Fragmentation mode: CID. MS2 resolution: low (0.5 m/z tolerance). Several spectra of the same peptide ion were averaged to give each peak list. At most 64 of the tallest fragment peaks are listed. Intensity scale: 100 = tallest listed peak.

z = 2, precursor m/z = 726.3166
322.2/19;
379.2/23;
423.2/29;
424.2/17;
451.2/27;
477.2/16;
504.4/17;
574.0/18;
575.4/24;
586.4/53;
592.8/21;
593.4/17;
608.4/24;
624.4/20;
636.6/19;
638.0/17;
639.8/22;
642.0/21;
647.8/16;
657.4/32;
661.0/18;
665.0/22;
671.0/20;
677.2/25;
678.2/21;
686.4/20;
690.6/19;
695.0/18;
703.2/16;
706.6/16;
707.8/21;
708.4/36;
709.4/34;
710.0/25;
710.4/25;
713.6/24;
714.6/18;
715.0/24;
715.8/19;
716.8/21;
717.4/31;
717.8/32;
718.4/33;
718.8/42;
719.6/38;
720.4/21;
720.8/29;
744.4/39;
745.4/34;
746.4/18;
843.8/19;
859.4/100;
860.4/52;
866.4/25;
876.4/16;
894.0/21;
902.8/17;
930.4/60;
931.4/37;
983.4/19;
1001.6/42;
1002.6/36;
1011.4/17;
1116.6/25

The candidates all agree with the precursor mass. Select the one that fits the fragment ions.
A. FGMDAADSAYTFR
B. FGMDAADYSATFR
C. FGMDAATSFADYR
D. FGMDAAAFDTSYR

Candidate A. Count the b and y ions that match: 14 for A, 11 for B, 9 for C and 7 for D.

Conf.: almost certain
Fragment ions:
322.2,y2+
423.2,y3+ or a4+
451.2,b4+
586.4,y4+
593.4,b6+
624.4,y11++
657.4,y5+
708.4,b7+
717.4,prec-H2O++
744.4,y6+
859.4,y7+
860.4,y7+ isotope
866.4,b9+
930.4,y8+
931.4,y8+ isotope
1001.6,y9+
1011.4,b10-H2O+
1116.6,y10+